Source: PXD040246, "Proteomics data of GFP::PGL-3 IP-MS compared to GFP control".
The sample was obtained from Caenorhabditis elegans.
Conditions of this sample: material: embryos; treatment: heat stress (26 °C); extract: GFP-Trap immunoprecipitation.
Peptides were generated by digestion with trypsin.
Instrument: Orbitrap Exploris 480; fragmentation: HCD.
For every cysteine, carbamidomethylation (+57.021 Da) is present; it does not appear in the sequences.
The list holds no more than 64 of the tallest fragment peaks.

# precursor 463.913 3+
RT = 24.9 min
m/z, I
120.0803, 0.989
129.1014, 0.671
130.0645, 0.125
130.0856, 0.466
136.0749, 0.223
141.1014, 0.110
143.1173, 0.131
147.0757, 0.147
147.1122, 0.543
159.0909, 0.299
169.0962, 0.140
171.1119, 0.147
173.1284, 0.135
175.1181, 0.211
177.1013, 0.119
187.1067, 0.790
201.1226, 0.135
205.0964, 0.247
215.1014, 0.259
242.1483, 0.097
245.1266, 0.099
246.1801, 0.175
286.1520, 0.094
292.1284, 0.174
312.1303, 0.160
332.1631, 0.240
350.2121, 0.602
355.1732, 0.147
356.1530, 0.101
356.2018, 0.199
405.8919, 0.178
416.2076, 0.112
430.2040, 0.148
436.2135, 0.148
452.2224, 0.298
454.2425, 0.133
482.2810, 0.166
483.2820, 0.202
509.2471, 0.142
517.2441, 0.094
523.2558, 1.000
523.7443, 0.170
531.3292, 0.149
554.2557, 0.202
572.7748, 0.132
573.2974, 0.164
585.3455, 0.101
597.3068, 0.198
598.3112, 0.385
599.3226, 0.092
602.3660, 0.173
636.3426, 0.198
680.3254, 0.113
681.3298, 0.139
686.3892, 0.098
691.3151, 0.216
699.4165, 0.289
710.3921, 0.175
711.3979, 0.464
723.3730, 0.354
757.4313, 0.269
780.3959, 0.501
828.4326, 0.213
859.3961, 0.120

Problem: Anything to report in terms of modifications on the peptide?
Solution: No, there is none to report.

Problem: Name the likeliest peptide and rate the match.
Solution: SSHLEHPAWVVK 99%

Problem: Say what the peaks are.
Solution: y1-18 129.1014 | y1-17 130.0856 | a2 147.0757 | y1 147.1122 | W immonium 159.0909 | y3^2 173.1284 | y2 246.1801 | b3 312.1303 | y6^2 350.2121 | int. PAW 355.1732 | y10^3 405.8919 | b8^2 430.2040 | int. PAWV 454.2425 | y4 531.3292 | b5 554.2557 | b10^2 572.7748 | y5-17 585.3455 | y10-18^2 599.3226 | y5 602.3660 | b6 691.3151 | y6 699.4165 | b8 859.3961